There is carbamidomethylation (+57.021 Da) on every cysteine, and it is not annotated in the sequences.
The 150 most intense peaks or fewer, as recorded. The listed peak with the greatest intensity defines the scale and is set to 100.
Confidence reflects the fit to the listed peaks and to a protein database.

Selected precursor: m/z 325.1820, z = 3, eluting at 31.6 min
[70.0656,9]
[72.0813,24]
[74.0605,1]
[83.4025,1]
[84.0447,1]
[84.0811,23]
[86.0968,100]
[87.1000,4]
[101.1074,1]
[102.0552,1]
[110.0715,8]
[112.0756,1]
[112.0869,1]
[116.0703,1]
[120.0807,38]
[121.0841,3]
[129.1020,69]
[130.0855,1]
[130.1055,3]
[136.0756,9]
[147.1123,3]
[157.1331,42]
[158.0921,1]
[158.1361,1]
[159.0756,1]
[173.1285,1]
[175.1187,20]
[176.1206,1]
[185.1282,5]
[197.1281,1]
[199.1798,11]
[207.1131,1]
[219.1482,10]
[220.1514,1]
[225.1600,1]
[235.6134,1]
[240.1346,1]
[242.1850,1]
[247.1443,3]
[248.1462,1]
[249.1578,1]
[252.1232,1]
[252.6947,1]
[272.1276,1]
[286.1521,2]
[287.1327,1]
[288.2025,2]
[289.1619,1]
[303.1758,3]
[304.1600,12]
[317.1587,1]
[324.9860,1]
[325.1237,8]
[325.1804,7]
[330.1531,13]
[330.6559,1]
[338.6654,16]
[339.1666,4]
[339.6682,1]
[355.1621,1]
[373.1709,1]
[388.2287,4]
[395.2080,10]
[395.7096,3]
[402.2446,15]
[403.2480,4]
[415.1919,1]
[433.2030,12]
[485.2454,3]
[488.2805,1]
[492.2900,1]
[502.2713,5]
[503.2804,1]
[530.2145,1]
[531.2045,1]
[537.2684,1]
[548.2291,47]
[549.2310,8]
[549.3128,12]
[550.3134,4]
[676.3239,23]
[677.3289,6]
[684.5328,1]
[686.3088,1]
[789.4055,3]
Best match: ALLEDREK
Match confidence: low
Competing matches: KLVEAEER, very low
Precursor neutral mass: 972.524 Da
Fragment assignments for the first candidate: y1²⁺ at 74.06, Imm-E-H2O at 84.04, Imm-K-NH3 at 84.08, Imm-L/I at 86.10, Imm-L/I iso1 at 87.10, Imm-K at 101.11, Imm-E at 102.06, Imm-R-NH3 at 112.09, y1-H2O at 129.10, y1-NH3 at 130.09, y1-H2O iso1 at 130.11, y1 at 147.11, a2 at 157.13, a2 iso1 at 158.14, b2 at 185.13, precursor³⁺ at 325.18, y5-NH3²⁺ at 330.15, y5-NH3²⁺ iso1 at 330.66, y5²⁺ at 338.67, y5²⁺ iso1 at 339.17, y5²⁺ iso2 at 339.67, y6²⁺ at 395.21, y6²⁺ iso1 at 395.71, y5 at 676.32, y5 iso1 at 677.33, y6 at 789.41

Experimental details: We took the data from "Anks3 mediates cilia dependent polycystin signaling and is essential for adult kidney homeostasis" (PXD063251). Sample from Mus musculus. The digestion used trypsin. Acquisition was done on Q Exactive Plus.